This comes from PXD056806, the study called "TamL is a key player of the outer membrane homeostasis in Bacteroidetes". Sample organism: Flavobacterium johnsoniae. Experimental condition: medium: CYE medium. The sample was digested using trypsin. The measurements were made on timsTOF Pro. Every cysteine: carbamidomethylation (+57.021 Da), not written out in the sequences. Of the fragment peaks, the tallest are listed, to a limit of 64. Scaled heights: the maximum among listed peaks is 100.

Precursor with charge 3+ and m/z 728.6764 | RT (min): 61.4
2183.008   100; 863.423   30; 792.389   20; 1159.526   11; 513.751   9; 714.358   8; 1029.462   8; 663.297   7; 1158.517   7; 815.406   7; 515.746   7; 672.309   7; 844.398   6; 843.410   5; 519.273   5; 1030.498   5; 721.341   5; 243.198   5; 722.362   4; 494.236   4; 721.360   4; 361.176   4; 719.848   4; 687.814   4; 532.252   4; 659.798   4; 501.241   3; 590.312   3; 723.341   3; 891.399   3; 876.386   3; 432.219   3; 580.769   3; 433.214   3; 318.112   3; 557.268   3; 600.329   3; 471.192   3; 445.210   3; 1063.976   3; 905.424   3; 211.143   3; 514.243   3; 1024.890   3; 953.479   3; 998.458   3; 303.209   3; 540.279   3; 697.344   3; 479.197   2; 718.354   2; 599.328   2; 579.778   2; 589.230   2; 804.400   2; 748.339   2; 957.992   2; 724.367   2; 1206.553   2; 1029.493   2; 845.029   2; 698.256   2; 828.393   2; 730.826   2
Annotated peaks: 318.112 (internal MAD) | 361.176 (y6++) | 432.219 (y8++) | 513.751 (y9++) | 519.273 (y4) | 590.312 (y5) | 599.328 (b5) | 687.814 (b11-H2O++) | 697.344 (b6-NH3) | 714.358 (b6) | 721.360 (y6) | 723.341 (b12-H2O++) | 792.389 (y7) | 815.406 (a7) | 843.410 (b7) | 863.423 (y8) | 1029.493 (b8) | 1158.517 (b9)
Candidates: {"RLPTMDEWEYAAMADEKK": "near certain"}
Chemical formula: C95H146N24O31S2 | Calculated mass: 2183.0027 Da | Share of listed intensity explained: 32% | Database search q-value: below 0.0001 | Neutral mass: 2183.007 Da